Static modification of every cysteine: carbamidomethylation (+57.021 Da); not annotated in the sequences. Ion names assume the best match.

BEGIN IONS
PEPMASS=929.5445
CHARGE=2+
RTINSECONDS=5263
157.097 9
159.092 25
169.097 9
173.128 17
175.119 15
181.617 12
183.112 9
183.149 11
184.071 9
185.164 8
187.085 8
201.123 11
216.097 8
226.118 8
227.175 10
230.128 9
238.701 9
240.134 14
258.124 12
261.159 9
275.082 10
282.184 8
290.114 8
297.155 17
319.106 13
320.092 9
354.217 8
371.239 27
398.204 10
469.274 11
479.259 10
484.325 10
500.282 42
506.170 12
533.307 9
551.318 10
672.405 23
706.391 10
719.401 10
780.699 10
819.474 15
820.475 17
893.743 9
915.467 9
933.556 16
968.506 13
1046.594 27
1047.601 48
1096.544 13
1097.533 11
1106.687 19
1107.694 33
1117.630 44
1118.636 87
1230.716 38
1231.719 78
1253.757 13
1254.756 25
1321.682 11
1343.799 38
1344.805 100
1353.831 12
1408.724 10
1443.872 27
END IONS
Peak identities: 1117.630: y10; 1230.716: y11; 1343.799: y12; 371.239: y3; 1046.594: y9; 672.405: y6; 297.155: b4-H2O; 819.474: y7; 175.119: y1; 398.204: b5-H2O; 484.325: y4; 157.097: b2; 354.217: y3-NH3
Best hit: GVGTTVLLANLFSTLPVR
Match probability: 98%
Modifications: none; Chemical formula: C85H144N22O24; Theoretical neutral mass: 1857.0724 Da; Explained intensity: 23%; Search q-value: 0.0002; Taxon: Drosophila melanogaster; Precursor neutral mass: 1857.074 Da; Order not fixed by the main ion series: G1-V2, G3-V6, N10-L11, S13-T14, P16-V17

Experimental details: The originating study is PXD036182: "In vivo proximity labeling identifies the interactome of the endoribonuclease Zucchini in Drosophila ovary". The sample comes from Drosophila melanogaster. Sample conditions: material: ovary; genotype: transgenic Zucchini-TurboID; treatment: bait: Zucchini-TurboID; extract: streptavidin-enriched biotinylated peptides. Digestion enzyme: trypsin. The fragmentation method was HCD, and the measurements were made on Orbitrap Eclipse.